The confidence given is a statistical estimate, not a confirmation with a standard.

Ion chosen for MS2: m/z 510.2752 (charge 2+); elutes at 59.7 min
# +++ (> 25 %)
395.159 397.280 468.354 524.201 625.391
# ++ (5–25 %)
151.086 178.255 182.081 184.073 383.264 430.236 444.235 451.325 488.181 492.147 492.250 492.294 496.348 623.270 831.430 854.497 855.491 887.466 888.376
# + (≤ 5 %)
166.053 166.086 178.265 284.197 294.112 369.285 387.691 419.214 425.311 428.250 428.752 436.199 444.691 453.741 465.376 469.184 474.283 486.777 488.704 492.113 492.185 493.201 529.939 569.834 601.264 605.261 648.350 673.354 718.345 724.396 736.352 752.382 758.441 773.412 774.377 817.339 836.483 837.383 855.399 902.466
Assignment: VALLVETQM[Oxidation], probability 0.99
PTMs: oxidation on M9
Chemical formula: C44H78N10O15S
Theoretical neutral mass: 1018.5369 Da
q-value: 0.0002
Precursor neutral mass: 1018.536 Da
Annotated peaks: 166.05 is y1; 284.20 is b3; 294.11 is y2; 369.29 is a4; 395.16 is y3; 397.28 is b4; 468.35 is a5; 496.35 is b5; 524.20 is y4; 605.26 is y5-H2O; 623.27 is y5; 625.39 is b6; 718.35 is y6-H2O; 736.35 is y6; 831.43 is y7-H2O; 836.48 is b8-H2O; 854.50 is b8; 902.47 is y8-H2O

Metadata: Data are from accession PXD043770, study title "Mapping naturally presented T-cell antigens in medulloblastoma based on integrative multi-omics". Organism of origin: Homo sapiens. Sample conditions: material: brain tumor tissue; clinical group: medulloblastoma; extract: HLA class I immunoprecipitation (W6/32). Protease: none. Instrument and fragmentation method: Orbitrap Fusion Lumos, CID.